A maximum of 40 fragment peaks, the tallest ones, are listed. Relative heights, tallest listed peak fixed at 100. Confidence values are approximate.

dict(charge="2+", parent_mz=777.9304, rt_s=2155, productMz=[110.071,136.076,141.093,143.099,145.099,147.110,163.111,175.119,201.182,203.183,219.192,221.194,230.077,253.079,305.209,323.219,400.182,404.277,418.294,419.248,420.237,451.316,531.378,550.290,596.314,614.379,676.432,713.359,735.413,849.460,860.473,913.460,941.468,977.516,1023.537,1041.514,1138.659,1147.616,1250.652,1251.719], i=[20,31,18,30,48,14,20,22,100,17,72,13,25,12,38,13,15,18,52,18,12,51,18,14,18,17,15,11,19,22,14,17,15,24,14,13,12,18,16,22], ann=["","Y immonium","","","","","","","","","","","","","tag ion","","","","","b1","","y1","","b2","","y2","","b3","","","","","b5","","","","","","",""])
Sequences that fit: {"(+304.21)-NMYLDYK(+304.21)": "98%"}
Modifications: an iTRAQ 8-plex tag on the N-terminus and an iTRAQ 8-plex tag on K7; Elemental formula: C57[13C]14H111N15[15N]2O19S; Calculated monoisotopic mass: 1553.8373 Da; Error: +5.7 ppm; Explained intensity: 20%; Bonds covered: 5 of 6; Taxon: Penaeus vannamei; Measured neutral mass: 1553.846 Da; Cleavage: one end was not made by the enzyme

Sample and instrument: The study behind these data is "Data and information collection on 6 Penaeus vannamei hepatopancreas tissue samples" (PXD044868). Derived from Penaeus vannamei. The sample: material: hepatopancreas; treatment: white spot syndrome virus infection; time: 12 h post infection. Cleaved with trypsin. Mass spectrometer: Q Exactive HF.